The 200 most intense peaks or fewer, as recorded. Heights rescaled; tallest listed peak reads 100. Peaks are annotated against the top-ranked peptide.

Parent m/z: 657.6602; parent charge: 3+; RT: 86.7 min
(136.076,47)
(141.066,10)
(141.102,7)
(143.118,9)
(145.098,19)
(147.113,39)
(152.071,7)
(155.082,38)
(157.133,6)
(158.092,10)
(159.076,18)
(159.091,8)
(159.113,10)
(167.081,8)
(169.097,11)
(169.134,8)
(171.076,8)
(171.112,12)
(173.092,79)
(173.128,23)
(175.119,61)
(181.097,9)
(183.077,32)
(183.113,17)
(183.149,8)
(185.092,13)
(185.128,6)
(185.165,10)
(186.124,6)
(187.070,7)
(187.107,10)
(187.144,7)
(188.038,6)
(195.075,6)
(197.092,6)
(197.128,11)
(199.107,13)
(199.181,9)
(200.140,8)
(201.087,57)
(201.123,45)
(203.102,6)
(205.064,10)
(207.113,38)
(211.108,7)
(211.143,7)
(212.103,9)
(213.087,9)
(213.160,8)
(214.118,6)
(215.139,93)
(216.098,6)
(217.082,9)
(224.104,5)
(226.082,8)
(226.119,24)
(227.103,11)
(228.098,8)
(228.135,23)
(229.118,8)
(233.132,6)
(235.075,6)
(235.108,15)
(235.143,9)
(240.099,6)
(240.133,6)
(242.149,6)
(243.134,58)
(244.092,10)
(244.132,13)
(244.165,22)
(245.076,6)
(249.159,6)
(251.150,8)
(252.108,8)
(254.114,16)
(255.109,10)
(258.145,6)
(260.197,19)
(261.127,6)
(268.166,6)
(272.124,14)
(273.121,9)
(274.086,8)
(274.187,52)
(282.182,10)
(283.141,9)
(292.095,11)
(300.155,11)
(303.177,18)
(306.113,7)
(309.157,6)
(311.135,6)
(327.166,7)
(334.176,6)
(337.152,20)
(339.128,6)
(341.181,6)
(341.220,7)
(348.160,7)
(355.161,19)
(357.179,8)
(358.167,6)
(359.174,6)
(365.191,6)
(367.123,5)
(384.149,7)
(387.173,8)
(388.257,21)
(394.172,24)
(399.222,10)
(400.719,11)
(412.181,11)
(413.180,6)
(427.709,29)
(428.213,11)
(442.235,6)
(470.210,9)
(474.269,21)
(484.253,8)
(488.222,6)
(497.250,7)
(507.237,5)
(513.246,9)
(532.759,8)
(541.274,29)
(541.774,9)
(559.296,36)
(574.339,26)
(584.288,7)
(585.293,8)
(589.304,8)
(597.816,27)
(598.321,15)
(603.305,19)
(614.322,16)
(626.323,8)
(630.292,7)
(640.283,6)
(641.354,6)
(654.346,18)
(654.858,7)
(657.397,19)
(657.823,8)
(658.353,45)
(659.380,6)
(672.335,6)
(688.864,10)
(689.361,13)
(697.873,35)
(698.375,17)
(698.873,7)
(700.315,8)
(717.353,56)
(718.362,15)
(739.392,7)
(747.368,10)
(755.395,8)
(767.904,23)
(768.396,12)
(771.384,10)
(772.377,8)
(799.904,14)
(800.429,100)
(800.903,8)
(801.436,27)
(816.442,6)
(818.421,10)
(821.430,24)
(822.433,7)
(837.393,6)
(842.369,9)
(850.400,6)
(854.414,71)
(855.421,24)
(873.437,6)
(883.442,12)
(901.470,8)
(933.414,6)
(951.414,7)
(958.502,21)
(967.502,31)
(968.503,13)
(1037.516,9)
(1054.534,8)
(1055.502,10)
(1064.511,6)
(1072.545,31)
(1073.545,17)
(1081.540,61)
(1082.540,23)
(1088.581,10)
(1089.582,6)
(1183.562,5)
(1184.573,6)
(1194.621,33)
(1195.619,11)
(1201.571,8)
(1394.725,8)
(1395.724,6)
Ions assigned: 175.119 (y1); 274.187 (y2); 474.269 (y4); 603.305 (y5); 717.353 (y6); 854.414 (y7); 427.709 (y7++); 967.502 (y8); 484.253 (y8++); 1081.540 (y9); 541.274 (y9++); 1194.621 (y10); 597.816 (y10++); 1394.725 (y12); 697.873 (y12++); 771.384 (y13++); 799.904 (y14++); 201.087 (b2); 272.124 (b3); 158.092 (y1-NH3); 585.293 (y5-H2O); 837.393 (y7-NH3); 1064.511 (y9-NH3); 532.759 (y9-NH3++); 589.304 (y10-NH3++); 688.864 (y12-H2O++); 689.361 (y12-NH3++); 739.392 (y13-CH4SO++); 767.904 (y14-CH4SO++); 183.077 (b2-H2O); 254.114 (b3-H2O); 355.161 (b4-H2O); 412.181 (b5-H2O); 173.092 (a2); 244.132 (a3); 274.086 (internal GM[Oxidation]S-H2O); 292.095 (internal GM[Oxidation]S); 300.155 (internal AEV); 306.113 (internal TGM[Oxidation]); 341.220 (internal LIN); 348.160 (internal M[Oxidation]SL); 365.191 (internal NLH); 428.213 (y7++ iso1); 541.774 (y9++ iso1); 598.321 (y10++ iso1); 698.375 (y12++ iso1); 698.873 (y12++ iso2); 718.362 (y6 iso1); 855.421 (y7 iso1); 968.503 (y8 iso1); 1082.540 (y9 iso1); 1195.619 (y10 iso1); 1395.724 (y12 iso1)
Top hit: EAATGM[Oxidation]SLINLHNEAEVR (99%)
Theoretical neutral mass: 1969.9527 Da | Share of listed intensity explained: 37% | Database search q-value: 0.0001 | Taxon: Caenorhabditis elegans | Measured neutral mass: 1969.959 Da

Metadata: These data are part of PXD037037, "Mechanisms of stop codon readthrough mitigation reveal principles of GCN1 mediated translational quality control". Organisms in this study: Caenorhabditis elegans and Homo sapiens. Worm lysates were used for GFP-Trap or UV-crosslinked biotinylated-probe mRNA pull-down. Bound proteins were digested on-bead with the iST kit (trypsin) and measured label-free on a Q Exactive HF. For digestion, trypsin was used. The mass spectrometer used was Q Exactive HF, with HCD as the fragmentation method.